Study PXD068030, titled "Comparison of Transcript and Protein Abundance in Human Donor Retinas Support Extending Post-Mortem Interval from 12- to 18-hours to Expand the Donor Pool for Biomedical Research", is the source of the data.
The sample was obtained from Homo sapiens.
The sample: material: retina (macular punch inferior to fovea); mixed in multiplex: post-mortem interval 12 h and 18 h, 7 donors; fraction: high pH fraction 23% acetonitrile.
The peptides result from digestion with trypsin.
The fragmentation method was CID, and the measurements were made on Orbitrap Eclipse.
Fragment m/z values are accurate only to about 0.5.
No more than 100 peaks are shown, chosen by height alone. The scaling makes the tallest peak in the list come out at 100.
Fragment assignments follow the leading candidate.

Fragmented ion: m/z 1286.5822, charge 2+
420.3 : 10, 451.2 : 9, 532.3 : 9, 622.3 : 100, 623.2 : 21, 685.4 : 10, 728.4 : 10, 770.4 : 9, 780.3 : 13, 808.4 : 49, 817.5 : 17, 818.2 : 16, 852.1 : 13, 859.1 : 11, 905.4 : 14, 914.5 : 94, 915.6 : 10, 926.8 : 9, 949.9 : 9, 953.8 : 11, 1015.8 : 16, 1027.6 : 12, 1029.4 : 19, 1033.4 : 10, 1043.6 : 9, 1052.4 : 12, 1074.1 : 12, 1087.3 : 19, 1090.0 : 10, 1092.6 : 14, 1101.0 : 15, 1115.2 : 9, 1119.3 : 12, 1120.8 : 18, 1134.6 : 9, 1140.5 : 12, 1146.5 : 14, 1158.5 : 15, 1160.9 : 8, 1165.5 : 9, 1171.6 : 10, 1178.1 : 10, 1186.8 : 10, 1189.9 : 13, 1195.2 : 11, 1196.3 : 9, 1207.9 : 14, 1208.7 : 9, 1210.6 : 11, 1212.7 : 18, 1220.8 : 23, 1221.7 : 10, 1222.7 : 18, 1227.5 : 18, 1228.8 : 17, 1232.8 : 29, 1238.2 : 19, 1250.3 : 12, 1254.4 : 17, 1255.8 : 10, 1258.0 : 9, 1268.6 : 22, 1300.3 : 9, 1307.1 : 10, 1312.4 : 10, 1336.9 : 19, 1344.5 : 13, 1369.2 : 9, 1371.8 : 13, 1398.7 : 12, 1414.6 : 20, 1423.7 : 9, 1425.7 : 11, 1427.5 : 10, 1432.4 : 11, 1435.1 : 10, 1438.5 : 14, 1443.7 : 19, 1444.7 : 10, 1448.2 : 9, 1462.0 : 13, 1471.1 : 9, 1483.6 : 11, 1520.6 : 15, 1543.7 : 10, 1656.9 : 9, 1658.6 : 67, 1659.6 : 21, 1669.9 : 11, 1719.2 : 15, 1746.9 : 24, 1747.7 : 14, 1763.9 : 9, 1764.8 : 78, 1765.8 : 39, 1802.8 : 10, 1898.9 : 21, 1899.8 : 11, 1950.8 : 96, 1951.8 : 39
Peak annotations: 451.2 y1; 728.4 y3; 914.5 y4; 1029.4 y5; 1158.5 y6; 1520.6 y9; 1764.8 y11; 1950.8 y12; 420.3 b1; 622.3 b3; 808.4 b4; 905.4 b5; 1052.4 b6; 1212.7 b7; 1414.6 b9; 1543.7 b10; 1658.6 b11; 623.2 b3 isotope; 915.6 y4 isotope; 1659.6 b11 isotope; 1765.8 y11 isotope; 1951.8 y12 isotope
Sequence: (tmtpro)-DSDWPFC(cam)SDEDWNYK(tmtpro) - very strong, 99%
Molecular formula: C103[13C]14H160N22[15N]4O37S
Theoretical neutral mass: 2571.1510 Da
Explained intensity: 44%
Bond coverage: 11 of 14
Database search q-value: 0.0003